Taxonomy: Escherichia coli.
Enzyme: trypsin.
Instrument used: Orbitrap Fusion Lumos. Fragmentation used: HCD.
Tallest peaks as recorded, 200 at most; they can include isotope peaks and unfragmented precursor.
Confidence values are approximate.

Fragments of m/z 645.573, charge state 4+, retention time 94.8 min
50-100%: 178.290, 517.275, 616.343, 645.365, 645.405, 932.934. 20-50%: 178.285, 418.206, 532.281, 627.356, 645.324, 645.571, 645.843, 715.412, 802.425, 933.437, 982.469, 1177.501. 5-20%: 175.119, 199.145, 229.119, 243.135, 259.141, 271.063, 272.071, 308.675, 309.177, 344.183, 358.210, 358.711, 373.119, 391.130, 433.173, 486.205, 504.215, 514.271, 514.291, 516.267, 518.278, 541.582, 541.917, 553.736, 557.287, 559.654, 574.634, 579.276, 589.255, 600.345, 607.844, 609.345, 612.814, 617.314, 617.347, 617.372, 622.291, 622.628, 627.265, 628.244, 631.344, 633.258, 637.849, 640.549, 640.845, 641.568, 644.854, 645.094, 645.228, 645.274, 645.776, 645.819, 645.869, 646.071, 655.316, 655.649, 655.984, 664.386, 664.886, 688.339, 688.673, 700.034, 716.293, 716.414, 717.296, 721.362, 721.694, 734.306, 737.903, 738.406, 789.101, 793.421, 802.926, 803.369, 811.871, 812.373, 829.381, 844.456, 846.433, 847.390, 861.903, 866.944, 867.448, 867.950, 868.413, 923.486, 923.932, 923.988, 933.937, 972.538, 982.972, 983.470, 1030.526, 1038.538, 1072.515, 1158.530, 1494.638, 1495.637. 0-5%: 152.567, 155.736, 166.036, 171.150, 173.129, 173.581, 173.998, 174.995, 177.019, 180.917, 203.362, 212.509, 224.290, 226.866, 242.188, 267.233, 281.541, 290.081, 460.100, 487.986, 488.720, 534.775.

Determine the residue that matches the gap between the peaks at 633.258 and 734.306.
The step is 101.048; threonine (T) has residue mass 101.048 and matches it.

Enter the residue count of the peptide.
Number of residues: 21.

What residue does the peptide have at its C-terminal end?
Arginine, written R.

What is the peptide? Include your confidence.
EC[Carbamidomethyl]TLETLEEM[Oxidation]LEKLEVVVNER (99%)

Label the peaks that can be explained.
517.275 [y4], 616.343 [y5], 932.934 [b15^2], 418.206 [y3], 715.412 [y6], 933.437 [b15^2 iso1], 645.571 [parent^4], 802.425 [y13^2], 982.469 [b16^2], 308.675 [y5^2], 737.903 [y12^2], 358.210 [y6^2], 982.972 [b16^2 iso1], 811.871 [b13^2], 617.347 [y5 iso1], 645.819 [parent^4 iso1], 868.413 [b14^2], 867.448 [y14^2 iso1], 646.071 [parent^4 iso2], 933.937 [b15^2 iso2], 373.119 [b3-H2O], 518.278 [y4 iso1], 802.926 [y13^2 iso1], 734.306 [b6], 866.944 [y14^2], 983.470 [b16^2 iso2], 259.141 [y4^2], 1494.638 [b12], 243.135 [internal LE], 716.293 [b6-H2O], 844.456 [y7], 847.390 [b7], 358.711 [y6^2 iso1], 199.145 [internal VV], 633.258 [b5], 664.386 [y11^2], 923.932 [b15-H2O^2], 923.988 [y15^2 iso1], 175.119 [y1], 607.844 [y10^2], 793.421 [y13-H2O^2], 867.950 [y14^2 iso2], 716.414 [y6 iso1], 1495.637 [b12 iso1], 664.886 [y11^2 iso1], 486.205 [b4-H2O], 738.406 [y12^2 iso1], 812.373 [b13^2 iso1], 829.381 [b7-H2O], 504.215 [b4], 923.486 [y15^2], 1038.538 [y17^2], 309.177 [y5^2 iso1], 229.119 [internal EV], 344.183 [internal TLE], 272.071 [b2-H2O], 717.296 [b6-H2O iso1], 391.130 [b3], 290.081 [b2], 242.188 [internal KL], 171.150 [internal VV-CO]

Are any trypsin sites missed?
Number missed: 1, directly after K13.

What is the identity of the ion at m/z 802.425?
m/z 802.425 is identified as y13^2, representing the last 13 residues (EMLEKLEVVVNER), charge 2+.